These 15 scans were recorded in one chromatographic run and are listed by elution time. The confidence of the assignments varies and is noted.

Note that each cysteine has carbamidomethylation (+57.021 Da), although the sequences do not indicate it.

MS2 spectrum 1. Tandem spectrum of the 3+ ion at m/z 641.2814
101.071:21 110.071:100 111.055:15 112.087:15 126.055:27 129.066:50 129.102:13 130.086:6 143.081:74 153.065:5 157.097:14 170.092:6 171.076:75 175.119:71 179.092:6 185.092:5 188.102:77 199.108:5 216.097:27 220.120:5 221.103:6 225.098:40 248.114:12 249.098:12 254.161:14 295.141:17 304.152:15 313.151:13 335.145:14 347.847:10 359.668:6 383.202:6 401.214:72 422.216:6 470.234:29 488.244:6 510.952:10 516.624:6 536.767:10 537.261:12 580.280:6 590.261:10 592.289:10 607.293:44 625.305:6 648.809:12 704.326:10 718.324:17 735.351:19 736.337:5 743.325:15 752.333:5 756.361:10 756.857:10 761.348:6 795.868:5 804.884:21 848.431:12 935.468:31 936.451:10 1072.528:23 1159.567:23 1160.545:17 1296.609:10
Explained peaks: 175.119: y1 +R, 401.214: y3 +PE, 216.097: b2 +NT, 313.151: b3 +P, 752.333: b7, 383.202: y3-H2O, 470.234: y4-H3PO4, 607.293: y5-H3PO4, 304.152: y5-H3PO4++, 735.351: y6-H3PO4, 848.431: y7-H3PO4, 935.468: y8-H3PO4, 1072.528: y9-H3PO4, 536.767: y9-H3PO4++, 1159.567: y10-H3PO4, 580.280: y10-H3PO4++, 1296.609: y11-H3PO4, 648.809: y11-H3PO4++, 756.361: y13-H3PO4++, 804.884: y14-H3PO4++, 295.141: b3-H2O, 188.102: a2, 157.097: int. PS-CO, 185.092: int. PS, 199.108: int. TP, 225.098: int. HS, 101.071: imm(Q), 110.071: imm(H), 112.087: imm(R-NH3), 756.857: y13-H3PO4++ isotope
Likeliest peptide: NTPSQHSHSIQHS[Phospho]PER
Posterior probability: 98%

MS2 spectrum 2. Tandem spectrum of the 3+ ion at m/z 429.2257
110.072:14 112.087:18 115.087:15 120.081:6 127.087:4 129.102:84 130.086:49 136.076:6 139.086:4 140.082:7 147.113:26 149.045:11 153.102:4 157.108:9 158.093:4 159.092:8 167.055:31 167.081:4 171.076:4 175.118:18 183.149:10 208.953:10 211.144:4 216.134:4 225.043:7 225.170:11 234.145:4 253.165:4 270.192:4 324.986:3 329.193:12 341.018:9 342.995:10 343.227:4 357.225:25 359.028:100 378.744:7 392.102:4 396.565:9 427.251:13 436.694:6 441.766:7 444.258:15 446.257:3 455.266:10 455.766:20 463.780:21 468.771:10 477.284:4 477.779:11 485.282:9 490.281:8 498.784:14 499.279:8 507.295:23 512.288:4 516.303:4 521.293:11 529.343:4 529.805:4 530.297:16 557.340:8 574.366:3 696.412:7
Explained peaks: 147.113: y1 +K, 234.145: y2 +S, 270.192: b2 +RL, 357.225: b3 +S, 444.258: b4 +S, 557.340: b5 +L, 129.102: y1-H2O, 130.086: y1-NH3, 216.134: y2-H2O, 253.165: b2-NH3, 127.087: b2-NH3++, 696.412: b6-NH3, 427.251: b8-H3PO4++, 477.779: b9-H3PO4++, 521.293: b10-H3PO4++, 529.343: a5, 396.565: precursor-H3PO4+++, 112.087: imm(R-NH3)
Likeliest peptide: RLSSLRAS[Phospho]TSK
Posterior probability: 95%

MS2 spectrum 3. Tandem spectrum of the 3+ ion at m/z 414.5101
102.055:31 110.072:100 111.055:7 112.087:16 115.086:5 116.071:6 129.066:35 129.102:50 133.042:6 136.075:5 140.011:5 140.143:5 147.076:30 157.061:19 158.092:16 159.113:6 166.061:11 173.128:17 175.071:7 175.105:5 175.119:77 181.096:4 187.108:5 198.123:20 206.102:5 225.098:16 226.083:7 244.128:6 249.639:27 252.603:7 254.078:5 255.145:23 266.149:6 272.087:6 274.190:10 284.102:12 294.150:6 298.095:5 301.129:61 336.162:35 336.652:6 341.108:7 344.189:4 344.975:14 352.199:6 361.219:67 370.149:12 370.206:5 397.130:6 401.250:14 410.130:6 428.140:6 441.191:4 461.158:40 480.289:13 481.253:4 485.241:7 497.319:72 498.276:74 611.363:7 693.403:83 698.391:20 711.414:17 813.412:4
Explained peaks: 175.119: y1 +R, 274.190: y2 +V, 361.219: y3 +S, 498.276: y4 +H, 249.639: y4++, 611.363: y5 +I, 698.391: y6 +S, 813.412: y7 +D, 175.071: b2 +SS, 158.092: y1-NH3, 344.189: y3-NH3, 481.253: y4-NH3, 485.241: y9-H3PO4++, 157.061: b2-H2O, 147.076: a2, 110.072: imm(H), 112.087: imm(R-NH3)
Likeliest peptide: SSS[Phospho]SDSIHSVR
Posterior probability: 60%
Runners-up: SSSS[Phospho]DSIHSVR, probability 25%; S[Phospho]SSSDSIHSVR, probability 5%; SS[Phospho]SSDSIHSVR, probability 5%
These differ only in where the modification sits.

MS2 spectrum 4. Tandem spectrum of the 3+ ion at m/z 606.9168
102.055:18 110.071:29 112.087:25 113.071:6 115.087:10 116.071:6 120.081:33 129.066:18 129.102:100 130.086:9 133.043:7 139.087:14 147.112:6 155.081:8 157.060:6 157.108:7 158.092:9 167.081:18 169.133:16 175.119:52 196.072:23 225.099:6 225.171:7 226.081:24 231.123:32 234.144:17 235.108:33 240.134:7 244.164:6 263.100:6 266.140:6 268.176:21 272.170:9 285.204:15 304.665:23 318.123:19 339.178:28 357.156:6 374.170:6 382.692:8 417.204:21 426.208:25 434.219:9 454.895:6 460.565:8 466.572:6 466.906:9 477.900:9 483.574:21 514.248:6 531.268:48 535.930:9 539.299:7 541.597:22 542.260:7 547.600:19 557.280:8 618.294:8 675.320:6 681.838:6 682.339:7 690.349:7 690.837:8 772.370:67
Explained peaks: 175.119: y1 +R, 434.219: y3 +VC, 531.268: y4 +P, 266.140: y4++, 618.294: y5 +S, 675.320: y6 +G, 772.370: y7 +P, 157.108: y1-H2O, 158.092: y1-NH3, 318.123: y2-NH3, 514.248: y4-NH3, 690.349: y12-H3PO4++, 157.060: b2-H2O, 357.156: int. PVC, 539.299: int. PERR, 102.055: imm(E), 112.087: imm(R-NH3), 133.043: imm(C(cam))
Likeliest peptide: SSS[Phospho]PERRS[Phospho]PGSPVCR
Posterior probability: 40%
Runners-up: SS[Phospho]SPERRS[Phospho]PGSPVCR, probability 25%; S[Phospho]SSPERRS[Phospho]PGSPVCR, probability 25%
These differ only in where the modification sits.

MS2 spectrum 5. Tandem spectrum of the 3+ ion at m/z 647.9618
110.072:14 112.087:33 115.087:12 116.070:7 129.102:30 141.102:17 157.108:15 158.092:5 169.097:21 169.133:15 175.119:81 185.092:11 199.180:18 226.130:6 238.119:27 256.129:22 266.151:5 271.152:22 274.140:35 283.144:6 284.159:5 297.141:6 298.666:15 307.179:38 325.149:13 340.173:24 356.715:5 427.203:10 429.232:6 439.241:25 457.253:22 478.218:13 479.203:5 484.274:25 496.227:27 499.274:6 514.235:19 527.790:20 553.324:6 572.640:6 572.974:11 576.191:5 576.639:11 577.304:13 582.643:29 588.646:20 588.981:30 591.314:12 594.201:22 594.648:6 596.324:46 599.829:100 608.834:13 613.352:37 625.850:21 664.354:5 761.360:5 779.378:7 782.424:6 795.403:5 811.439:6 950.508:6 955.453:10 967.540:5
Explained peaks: 175.119: y1 +R, 613.352: y5, 307.179: y5++, 356.715: y6++ +V, 967.540: y9 +PAS, 484.274: y9++, 527.790: y10++ +S, 625.850: y12++ +PV, 271.152: b2 +RN, 157.108: y1-H2O, 158.092: y1-NH3, 499.274: y4-NH3, 596.324: y5-NH3, 298.666: y5-NH3++, 782.424: y7-NH3, 950.508: y9-NH3, 340.173: b3-H3PO4, 427.203: b4-H3PO4, 594.201: b5-H3PO4, 238.119: int. SPA-H2O, 256.129: int. SPA, 266.151: int. PVS-H2O, 284.159: int. PVS, 439.241: int. PGQR, 112.087: imm(R-NH3)
Likeliest peptide: RNS[Phospho]SS[Phospho]PVSPASVPGQRR
Posterior probability: 70%
Runners-up: RNSS[Phospho]S[Phospho]PVSPASVPGQRR, probability 25%
These differ only in where the modification sits.

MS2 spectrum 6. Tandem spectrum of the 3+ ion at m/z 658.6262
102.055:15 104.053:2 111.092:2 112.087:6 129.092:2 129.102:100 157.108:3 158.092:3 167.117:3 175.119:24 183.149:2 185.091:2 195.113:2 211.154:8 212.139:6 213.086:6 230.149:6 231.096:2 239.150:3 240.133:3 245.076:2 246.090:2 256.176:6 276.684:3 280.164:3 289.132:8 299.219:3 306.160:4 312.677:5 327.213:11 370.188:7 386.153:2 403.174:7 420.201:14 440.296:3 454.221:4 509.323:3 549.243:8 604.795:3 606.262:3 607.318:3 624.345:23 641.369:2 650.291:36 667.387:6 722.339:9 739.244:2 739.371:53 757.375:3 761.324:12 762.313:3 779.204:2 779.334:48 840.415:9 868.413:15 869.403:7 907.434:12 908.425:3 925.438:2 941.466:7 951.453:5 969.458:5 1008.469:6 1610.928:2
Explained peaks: 175.119: y1 +R, 306.160: y2 +M, 420.201: y3 +N, 549.243: y4 +E, 650.291: y5 +T, 779.334: y6 +E, 907.434: y7 +K, 454.221: y7++, 1008.469: y8 +T, 256.176: b2 +RV, 327.213: b3 +A, 440.296: b4 +L, 157.108: y1-H2O, 158.092: y1-NH3, 289.132: y2-NH3, 403.174: y3-NH3, 761.324: y6-H2O, 762.313: y6-NH3, 239.150: b2-NH3, 212.139: b4-NH3++, 509.323: b5-H3PO4, 624.345: b6-H3PO4, 312.677: b6-H3PO4++, 739.371: b7-H3PO4, 370.188: b7-H3PO4++, 868.413: b8-H3PO4, 969.458: b9-H3PO4, 299.219: a3, 213.086: int. ET-H2O, 230.149: int. TK, 231.096: int. ET, 245.076: int. DE, 246.090: int. NM, 102.055: imm(E), 104.053: imm(M), 112.087: imm(R-NH3)
Likeliest peptide: RVALS[Phospho]DDETKETENMR
Posterior probability: 99%

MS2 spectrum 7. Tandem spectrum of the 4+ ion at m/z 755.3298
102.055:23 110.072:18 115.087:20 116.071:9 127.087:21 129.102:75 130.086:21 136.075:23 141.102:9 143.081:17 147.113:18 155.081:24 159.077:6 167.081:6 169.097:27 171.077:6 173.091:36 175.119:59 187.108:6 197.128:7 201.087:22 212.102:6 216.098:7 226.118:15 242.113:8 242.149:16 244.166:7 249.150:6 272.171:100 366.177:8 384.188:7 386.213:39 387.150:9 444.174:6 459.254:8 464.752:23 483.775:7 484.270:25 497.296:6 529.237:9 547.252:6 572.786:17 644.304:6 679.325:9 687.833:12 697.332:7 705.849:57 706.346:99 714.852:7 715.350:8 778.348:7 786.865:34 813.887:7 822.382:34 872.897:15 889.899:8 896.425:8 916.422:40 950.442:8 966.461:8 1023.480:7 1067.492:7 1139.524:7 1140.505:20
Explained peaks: 175.119: y1 +R, 386.213: y3 +PN, 644.304: y5 +EE, 464.752: y7++ +KR, 572.786: y9++ +SE, 687.833: y11++ +TE, 159.077: b2 +TG, 216.098: b3 +G, 384.188: b5 +PA, 547.252: b6 +Y, 679.325: y11-NH3++, 786.865: y13-H3PO4++, 822.382: y14-H3PO4++, 916.422: y16-H3PO4++, 1023.480: y18-H3PO4++, 366.177: b5-H2O, 529.237: b6-H2O, 212.102: int. GGP, 226.118: int. GPA, 242.113: int. GPS, 387.150: int. PSSD, 102.055: imm(E), 136.075: imm(Y)
Likeliest peptide: TGGPAYGPSSDVSTAS[Phospho]ETESEKREEPNR
Posterior probability: 95%

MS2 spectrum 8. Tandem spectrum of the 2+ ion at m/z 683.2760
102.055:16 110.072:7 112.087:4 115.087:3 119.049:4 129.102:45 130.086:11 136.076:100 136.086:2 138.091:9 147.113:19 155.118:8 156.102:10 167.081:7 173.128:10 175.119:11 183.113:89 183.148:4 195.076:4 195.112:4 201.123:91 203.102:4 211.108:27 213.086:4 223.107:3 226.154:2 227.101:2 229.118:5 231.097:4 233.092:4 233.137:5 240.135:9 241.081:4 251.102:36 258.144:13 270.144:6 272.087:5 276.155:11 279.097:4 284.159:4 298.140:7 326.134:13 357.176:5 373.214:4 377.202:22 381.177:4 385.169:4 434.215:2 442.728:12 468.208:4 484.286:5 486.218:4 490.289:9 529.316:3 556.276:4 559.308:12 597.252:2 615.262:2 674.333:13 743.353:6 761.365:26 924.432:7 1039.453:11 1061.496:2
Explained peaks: 147.113: y1 +K, 276.155: y2 +E, 377.202: y3 +T, 490.289: y4 +L, 229.118: b2 +EV, 129.102: y1-H2O, 130.086: y1-NH3, 258.144: y2-H2O, 559.308: y5-H3PO4, 674.333: y6-H3PO4, 761.365: y7-H3PO4, 924.432: y8-H3PO4, 1039.453: y9-H3PO4, 211.108: b2-H2O, 326.134: b3-H2O, 102.055: a1, 201.123: a2, 203.102: int. TE-CO, 213.086: int. TE-H2O, 223.107: int. YS-CO, 231.097: int. TE, 233.092: int. YS-H2O, 251.102: int. YS, 279.097: int. DY, 136.076: imm(Y)
Likeliest peptide: EVDYSDS[Phospho]LTEK
Posterior probability: 95%
Runners-up: EVDYS[Phospho]DSLTEK, probability 5%
These differ only in where the modification sits.

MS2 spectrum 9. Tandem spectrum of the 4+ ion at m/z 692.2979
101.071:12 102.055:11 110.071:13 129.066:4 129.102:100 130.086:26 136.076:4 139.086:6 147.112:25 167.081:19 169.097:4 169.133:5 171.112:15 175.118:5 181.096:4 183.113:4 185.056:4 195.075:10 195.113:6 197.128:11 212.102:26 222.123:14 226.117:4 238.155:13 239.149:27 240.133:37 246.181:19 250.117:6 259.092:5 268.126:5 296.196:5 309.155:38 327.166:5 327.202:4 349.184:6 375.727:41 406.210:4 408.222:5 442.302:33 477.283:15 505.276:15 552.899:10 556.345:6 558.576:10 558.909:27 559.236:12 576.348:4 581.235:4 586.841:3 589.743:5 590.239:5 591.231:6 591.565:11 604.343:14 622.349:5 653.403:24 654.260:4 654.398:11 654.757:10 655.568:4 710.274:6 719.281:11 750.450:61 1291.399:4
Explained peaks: 147.112: y1 +K, 246.181: y2 +V, 442.302: y4 +PV, 556.345: y5 +N, 653.403: y6 +P, 327.202: y6++, 750.450: y7 +P, 375.727: y7++, 129.102: y1-H2O, 130.086: y1-NH3, 589.743: y10-NH3++, 239.149: b2-H2O, 240.133: b2-NH3, 327.166: b3-NH3, 101.071: a1, 296.196: int. PVV, 309.155: int. PPN, 406.210: int. PPNP, 408.222: int. PNPV, 505.276: int. PPNPV, 604.343: int. PPNPVV, 102.055: imm(E), 110.071: imm(H), 590.239: y10-NH3++ isotope
Likeliest peptide: QKSNSQSDSHDEEVS[Phospho]PT[Phospho]PPNPVVK
Posterior probability: 20%
Runners-up: QKSNS[Phospho]QSDSHDEEVS[Phospho]PTPPNPVVK, probability 20%; QKSNSQS[Phospho]DSHDEEVS[Phospho]PTPPNPVVK, probability 15%; QKSNSQSDS[Phospho]HDEEVS[Phospho]PTPPNPVVK, probability 10%
These differ only in where the modification sits.

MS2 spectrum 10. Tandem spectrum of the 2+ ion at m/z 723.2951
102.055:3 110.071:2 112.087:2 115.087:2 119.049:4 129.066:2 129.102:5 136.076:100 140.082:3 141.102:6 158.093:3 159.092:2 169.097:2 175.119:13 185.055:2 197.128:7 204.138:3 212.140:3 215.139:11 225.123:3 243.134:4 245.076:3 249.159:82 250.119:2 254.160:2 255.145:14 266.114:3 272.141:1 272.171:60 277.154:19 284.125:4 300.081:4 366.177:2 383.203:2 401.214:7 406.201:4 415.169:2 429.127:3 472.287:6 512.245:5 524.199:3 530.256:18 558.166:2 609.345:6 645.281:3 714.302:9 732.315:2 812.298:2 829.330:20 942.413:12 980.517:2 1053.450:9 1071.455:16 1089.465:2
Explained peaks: 175.119: y1 +R, 272.171: y2 +P, 401.214: y3 +E, 530.256: y4 +E, 645.281: y5 +D, 277.154: b2 +YI, 406.201: b3 +E, 158.093: y1-NH3, 254.160: y2-H2O, 255.145: y2-NH3, 383.203: y3-H2O, 512.245: y4-H2O, 829.330: y7-H3PO4, 415.169: y7-H3PO4++, 942.413: y8-H3PO4, 1071.455: y9-H3PO4, 249.159: a2, 215.139: int. IE-CO, 225.123: int. IE-H2O, 243.134: int. IE, 245.076: int. DE, 102.055: imm(E), 112.087: imm(R-NH3), 136.076: imm(Y)
Likeliest peptide: YIEIDS[Phospho]DEEPR
Posterior probability: 99%

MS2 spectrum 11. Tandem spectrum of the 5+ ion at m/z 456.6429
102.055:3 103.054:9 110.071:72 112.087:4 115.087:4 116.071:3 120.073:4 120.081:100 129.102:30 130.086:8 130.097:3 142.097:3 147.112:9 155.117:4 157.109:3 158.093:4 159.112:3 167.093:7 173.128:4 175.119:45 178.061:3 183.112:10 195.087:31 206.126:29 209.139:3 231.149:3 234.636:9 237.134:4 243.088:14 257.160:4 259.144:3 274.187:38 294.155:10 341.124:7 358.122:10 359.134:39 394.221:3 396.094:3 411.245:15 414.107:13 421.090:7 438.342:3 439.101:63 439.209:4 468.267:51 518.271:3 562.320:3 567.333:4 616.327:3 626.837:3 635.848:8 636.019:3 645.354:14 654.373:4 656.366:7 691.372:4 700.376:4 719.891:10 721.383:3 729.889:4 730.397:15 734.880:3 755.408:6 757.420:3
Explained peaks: 175.119: y1 +R, 274.187: y2 +V, 411.245: y3 +H, 206.126: y3++, 468.267: y4 +G, 234.636: y4++, 567.333: y5 +V, 654.373: y6 +S, 755.408: y7 +T, 719.891: y13++, 157.109: y1-H2O, 158.093: y1-NH3, 257.160: y2-NH3, 394.221: y3-NH3, 259.144: b2-NH3, 167.093: int. GH-CO, 195.087: int. GH, 209.139: int. HV-CO, 237.134: int. HV, 294.155: int. VGH, 102.055: imm(E), 110.071: imm(H), 112.087: imm(R-NH3), 120.081: imm(F)
Likeliest peptide: KFS[Phospho]LERPFRPSVTSVGHVR
Posterior probability: 75%
Runners-up: KFSLERPFRPS[Phospho]VTSVGHVR, probability 10%
These differ only in where the modification sits.

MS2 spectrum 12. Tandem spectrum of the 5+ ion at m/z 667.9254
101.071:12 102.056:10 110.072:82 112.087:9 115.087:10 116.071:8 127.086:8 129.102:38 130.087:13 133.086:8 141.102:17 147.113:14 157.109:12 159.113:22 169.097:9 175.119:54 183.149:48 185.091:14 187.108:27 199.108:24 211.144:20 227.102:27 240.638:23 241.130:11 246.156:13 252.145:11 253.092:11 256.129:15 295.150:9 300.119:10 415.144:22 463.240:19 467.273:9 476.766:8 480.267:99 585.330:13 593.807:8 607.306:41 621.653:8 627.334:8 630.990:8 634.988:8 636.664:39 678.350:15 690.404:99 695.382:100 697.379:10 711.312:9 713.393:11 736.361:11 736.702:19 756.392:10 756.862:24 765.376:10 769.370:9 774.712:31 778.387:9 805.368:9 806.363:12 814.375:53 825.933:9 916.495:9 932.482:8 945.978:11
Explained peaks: 175.119: y1 +R, 480.267: y4 +PAH, 240.638: y4++, 690.404: y6 +PL, 916.495: y8 +PE, 157.109: y1-H2O, 295.150: y2-NH3, 463.240: y4-NH3, 467.273: b4-H3PO4, 695.382: b6-H3PO4, 476.766: b8-H3PO4++, 256.129: int. PAS, 300.119: int. PSD, 415.144: int. PSDD, 101.071: imm(Q), 102.056: imm(E), 110.072: imm(H), 112.087: imm(R-NH3)
Likeliest peptide: RQLS[Phospho]IDTRPFRPASEGNPSDDPEPLPAHR
Posterior probability: 70%
Runners-up: RQLSIDT[Phospho]RPFRPASEGNPSDDPEPLPAHR, probability 15%
These differ only in where the modification sits.

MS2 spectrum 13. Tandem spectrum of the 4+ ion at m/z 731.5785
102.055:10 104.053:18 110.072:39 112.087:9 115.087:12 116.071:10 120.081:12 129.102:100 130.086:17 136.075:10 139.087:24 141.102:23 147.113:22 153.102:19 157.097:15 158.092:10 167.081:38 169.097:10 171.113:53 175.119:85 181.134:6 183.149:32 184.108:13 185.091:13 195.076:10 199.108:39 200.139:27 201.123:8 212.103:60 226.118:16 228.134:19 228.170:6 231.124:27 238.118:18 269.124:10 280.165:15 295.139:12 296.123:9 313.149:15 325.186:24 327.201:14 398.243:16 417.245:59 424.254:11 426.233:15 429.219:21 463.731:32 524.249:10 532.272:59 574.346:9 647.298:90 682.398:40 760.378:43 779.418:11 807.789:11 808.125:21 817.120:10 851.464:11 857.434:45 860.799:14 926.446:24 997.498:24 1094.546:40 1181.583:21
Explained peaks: 175.119: y1 +R, 417.245: y3 +IE, 532.272: y4 +D, 647.298: y5 +D, 760.378: y6 +I, 857.434: y7 +P, 429.219: y7++, 199.108: b2 +TP, 313.149: b3 +N, 426.233: b4 +L, 327.201: b6++ +VK, 158.092: y1-NH3, 926.446: y8-H3PO4, 463.731: y8-H3PO4++, 997.498: y9-H3PO4, 1094.546: y10-H3PO4, 1181.583: y11-H3PO4, 295.139: b3-H2O, 296.123: b3-NH3, 171.113: a2, 141.102: int. PA-CO, 157.097: int. PS-CO, 167.081: int. PS-H2O, 169.097: int. PA, 184.108: int. PN-CO, 185.091: int. PS, 200.139: int. NL-CO, 212.103: int. PN, 228.134: int. NL, 228.170: int. VK, 325.186: int. PNL, 424.254: int. PNLV, 102.055: imm(E), 104.053: imm(M), 110.072: imm(H), 112.087: imm(R-NH3)
Likeliest peptide: TPNLVKHS[Phospho]PSEDKMSPAS[Phospho]PIDDIER
Posterior probability: 80%
Runners-up: TPNLVKHSPS[Phospho]EDKMSPAS[Phospho]PIDDIER, probability 10%; TPNLVKHSPSEDKMS[Phospho]PAS[Phospho]PIDDIER, probability 5%
These differ only in where the modification sits.

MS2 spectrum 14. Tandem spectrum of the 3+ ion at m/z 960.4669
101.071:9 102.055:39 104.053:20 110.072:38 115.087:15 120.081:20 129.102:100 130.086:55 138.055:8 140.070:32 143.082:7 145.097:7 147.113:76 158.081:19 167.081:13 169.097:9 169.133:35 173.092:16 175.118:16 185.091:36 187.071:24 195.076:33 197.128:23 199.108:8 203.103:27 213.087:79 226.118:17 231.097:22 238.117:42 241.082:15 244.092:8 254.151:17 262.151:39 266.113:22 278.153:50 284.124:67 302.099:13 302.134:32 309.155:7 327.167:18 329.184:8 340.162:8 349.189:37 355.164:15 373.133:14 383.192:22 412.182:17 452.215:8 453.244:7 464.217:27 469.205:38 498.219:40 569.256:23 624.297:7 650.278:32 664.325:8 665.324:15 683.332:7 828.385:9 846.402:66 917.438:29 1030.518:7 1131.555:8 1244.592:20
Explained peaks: 147.113: y1 +K, 278.153: y2 +M, 349.189: y3 +A, 464.217: y4 +D, 650.278: y6 +GE, 846.402: y8 +PV, 917.438: y9 +A, 1030.518: y10 +L, 1131.555: y11 +T, 231.097: b2 +ET, 302.134: b3 +A, 129.102: y1-H2O, 130.086: y1-NH3, 828.385: y8-H2O, 213.087: b2-H2O, 284.124: b3-H2O, 355.164: b4-H2O, 412.182: b5-H2O, 469.205: b6-H2O, 683.332: b8-H2O, 102.055: a1, 203.103: a2, 115.087: int. AA-CO, 143.082: int. AA, 145.097: int. TA-CO, 169.097: int. AP, 169.133: int. PV-CO, 173.092: int. TA, 187.071: int. GE, 197.128: int. PV, 226.118: int. PQ, 254.151: int. PVG, 302.099: int. GED, 309.155: int. PQT-H2O, 327.167: int. PQT, 373.133: int. GEDA, 383.192: int. PVGE, 498.219: int. PVGED, 569.256: int. PVGEDA, 101.071: imm(Q), 104.053: imm(M)
Likeliest peptide: ETAAGGLTLKEERS[Phospho]PQTLAPVGEDAMK
Posterior probability: 60%
Runners-up: ETAAGGLT[Phospho]LKEERSPQTLAPVGEDAMK, probability 20%; ETAAGGLTLKEERSPQT[Phospho]LAPVGEDAMK, probability 10%
These differ only in where the modification sits.

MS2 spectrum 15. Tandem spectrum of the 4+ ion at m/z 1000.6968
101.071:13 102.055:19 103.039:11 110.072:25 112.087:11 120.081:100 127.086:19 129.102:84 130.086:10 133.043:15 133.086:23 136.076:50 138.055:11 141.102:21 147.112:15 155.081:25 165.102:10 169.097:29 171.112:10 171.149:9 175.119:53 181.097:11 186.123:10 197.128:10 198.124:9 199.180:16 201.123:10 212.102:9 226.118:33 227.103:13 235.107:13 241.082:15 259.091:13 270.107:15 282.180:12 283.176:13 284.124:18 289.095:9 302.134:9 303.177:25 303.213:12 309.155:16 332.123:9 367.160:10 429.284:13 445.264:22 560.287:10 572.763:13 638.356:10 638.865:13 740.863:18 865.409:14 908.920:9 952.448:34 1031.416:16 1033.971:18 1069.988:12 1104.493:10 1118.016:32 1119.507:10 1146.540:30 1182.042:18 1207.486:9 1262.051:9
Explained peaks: 175.119: y1 +R, 445.264: y3 +NR, 560.287: y4 +D, 865.409: y15++, 908.920: y16++ +S, 952.448: y17++ +S, 1033.971: y18++ +Y, 1118.016: y20++ +PA, 1146.540: y21++ +G, 1182.042: y22++ +A, 1262.051: y23++ +C, 1031.416: b9, 572.763: b10++ +L, 199.180: a2, 226.118: int. AGP, 289.095: int. CAG, 101.071: imm(Q), 110.072: imm(H), 112.087: imm(R-NH3), 120.081: imm(F), 133.043: imm(C(cam)), 136.076: imm(Y)
Likeliest peptide: LLQHS[Phospho]SNGNLADFCAGPAYSSYSTLTGSLTMDDNRR
Posterior probability: 45%
Runners-up: LLQHSS[Phospho]NGNLADFCAGPAYSSYSTLTGSLTMDDNRR, probability 40%
These differ only in where the modification sits.

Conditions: Material from Homo sapiens was analysed. Experimental condition: health: multiple myeloma; strain: MM.1S; extract: phosphopeptide enrichment (Fe3+-IMAC). Proteolytic enzyme: trypsin. MS instrument: Q Exactive Plus | fragmentation: HCD.